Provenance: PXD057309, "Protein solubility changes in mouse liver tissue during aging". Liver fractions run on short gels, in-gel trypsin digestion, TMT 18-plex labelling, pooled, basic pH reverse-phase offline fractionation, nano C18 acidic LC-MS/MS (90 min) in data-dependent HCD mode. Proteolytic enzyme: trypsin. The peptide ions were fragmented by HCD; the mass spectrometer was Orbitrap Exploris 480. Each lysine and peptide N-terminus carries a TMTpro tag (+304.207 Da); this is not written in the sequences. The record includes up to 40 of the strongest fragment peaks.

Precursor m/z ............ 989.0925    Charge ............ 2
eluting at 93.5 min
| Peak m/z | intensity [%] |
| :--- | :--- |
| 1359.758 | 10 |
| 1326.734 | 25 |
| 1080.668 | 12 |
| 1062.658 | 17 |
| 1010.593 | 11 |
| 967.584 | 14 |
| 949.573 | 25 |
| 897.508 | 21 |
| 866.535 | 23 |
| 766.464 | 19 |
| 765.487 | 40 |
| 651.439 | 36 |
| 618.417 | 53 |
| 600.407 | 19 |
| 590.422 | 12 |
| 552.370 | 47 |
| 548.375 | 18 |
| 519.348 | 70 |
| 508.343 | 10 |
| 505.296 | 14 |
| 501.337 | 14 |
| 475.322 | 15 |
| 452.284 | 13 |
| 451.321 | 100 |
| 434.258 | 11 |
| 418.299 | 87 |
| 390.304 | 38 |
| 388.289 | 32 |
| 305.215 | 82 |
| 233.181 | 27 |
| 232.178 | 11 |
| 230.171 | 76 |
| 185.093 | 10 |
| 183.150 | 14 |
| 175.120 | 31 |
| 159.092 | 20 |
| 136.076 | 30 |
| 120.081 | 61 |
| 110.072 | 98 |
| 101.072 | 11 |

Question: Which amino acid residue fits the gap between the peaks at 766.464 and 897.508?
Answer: Here the gap is 131.044, a match for methionine (M) with its residue mass of 131.040.

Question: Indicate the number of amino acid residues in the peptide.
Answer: It has 12 residues.

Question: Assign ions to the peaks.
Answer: y1 at 451.321 | b1 at 418.299 | tag ion at 305.215 | b2 at 519.348 | F immonium at 120.081 | b3 at 618.417 | y2 at 552.370 | b4 at 765.487 | a1 at 390.304 | y3 at 651.439 | b9 at 1326.734 | b6-18 at 949.573 | b5 at 866.535 | y5 at 897.508 | b3-18 at 600.407 | y4 at 766.464 | b7-18 at 1062.658 | b2-18 at 501.337 | b6 at 967.584 | a3 at 590.422 | b7 at 1080.668 | y6 at 1010.593 | y9 at 1359.758

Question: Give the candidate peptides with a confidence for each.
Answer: LTVFTTLMDVTK
Certainty: almost certain, 99%

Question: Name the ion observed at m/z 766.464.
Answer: m/z 766.464 is identified as y4, representing the last 4 residues (DVTK), charge 1+.

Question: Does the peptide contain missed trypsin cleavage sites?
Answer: No site was missed.

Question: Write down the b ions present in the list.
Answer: b1, b2, b3, b4, b5, b6, b7 and b9.

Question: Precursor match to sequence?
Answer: The calculated m/z is 989.0829, so the error is +9.7 ppm.